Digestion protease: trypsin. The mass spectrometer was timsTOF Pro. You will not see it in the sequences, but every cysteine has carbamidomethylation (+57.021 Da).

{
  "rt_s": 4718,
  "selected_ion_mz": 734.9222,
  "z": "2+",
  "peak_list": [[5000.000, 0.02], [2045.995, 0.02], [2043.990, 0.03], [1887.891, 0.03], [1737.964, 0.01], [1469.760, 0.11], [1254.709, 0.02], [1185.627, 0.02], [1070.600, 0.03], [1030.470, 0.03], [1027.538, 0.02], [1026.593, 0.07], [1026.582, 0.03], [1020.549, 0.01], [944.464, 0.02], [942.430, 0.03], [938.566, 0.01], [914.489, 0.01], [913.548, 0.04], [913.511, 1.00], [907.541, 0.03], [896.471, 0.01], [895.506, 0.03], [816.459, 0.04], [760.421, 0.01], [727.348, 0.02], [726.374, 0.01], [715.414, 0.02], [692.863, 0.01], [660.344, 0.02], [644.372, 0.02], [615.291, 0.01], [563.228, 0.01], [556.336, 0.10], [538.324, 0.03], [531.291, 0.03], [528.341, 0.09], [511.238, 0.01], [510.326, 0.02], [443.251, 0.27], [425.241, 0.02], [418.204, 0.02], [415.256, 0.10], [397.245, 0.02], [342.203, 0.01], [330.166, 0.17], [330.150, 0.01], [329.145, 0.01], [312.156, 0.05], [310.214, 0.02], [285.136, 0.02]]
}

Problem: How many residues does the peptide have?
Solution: 14 residues long.

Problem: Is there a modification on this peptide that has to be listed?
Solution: Nope.

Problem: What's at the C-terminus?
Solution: The residue is arginine (R).

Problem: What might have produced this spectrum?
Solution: LTDLIPTAILGGER, probability 99%

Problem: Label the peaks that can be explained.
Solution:
b3-H2O+: 312.156
b3+: 330.166
DLI internal: 342.203
a4+: 415.256
y4+: 418.204
b4-H2O+: 425.241
b4+: 443.251
a5+: 528.341
y5+: 531.291
b5-H2O+: 538.324
b5+: 556.336
y6+: 644.372
y7+: 715.414
y8+: 816.459
y9-H2O+: 895.506
y9+: 913.511
b9+: 938.566
y10+: 1026.593
y12+: 1254.709
Apparently also in the isolation window: HFDYPVYLFLR (2+, m/z 735.38): b2+ 285.136, b4+ 563.228, y7+ 907.541, y8+ 1070.600, y9+ 1185.627